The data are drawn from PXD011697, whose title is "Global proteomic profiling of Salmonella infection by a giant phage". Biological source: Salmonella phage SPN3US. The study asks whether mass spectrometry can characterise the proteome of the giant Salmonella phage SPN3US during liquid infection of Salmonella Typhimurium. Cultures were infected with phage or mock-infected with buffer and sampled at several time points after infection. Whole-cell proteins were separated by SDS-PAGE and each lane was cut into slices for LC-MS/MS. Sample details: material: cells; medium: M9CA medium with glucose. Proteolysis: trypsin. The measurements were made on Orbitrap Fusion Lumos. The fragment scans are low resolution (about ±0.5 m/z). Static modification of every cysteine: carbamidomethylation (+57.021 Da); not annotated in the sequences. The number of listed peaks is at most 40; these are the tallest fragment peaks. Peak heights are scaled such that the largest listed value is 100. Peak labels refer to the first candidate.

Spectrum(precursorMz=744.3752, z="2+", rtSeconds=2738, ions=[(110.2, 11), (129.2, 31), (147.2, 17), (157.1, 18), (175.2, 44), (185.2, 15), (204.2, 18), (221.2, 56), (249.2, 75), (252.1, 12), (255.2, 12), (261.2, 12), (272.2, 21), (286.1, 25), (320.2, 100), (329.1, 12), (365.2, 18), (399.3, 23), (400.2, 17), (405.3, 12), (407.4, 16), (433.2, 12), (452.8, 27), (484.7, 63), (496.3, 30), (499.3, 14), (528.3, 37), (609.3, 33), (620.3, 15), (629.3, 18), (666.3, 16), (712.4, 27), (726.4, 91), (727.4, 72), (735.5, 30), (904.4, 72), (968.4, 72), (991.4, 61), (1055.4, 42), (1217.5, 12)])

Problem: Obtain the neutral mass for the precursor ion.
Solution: The expression (m/z − 1.00728) × 2 evaluates to 1486.736 Da.

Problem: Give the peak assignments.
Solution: 175.2 y1 | 968.4 y8 | 484.7 y8²⁺ | 1055.4 y9 | 528.3 y9²⁺ | 620.3 y11²⁺ | 249.2 b2 | 320.2 b3 | 433.2 b4 | 157.1 y1-H2O | 399.3 y3-NH3 | 221.2 a2 | 405.3 a4 | 735.5 precursor-H2O²⁺ | 110.2 H immonium

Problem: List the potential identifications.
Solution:
  TFAISPGHM[Oxidation]NQLR [0.99]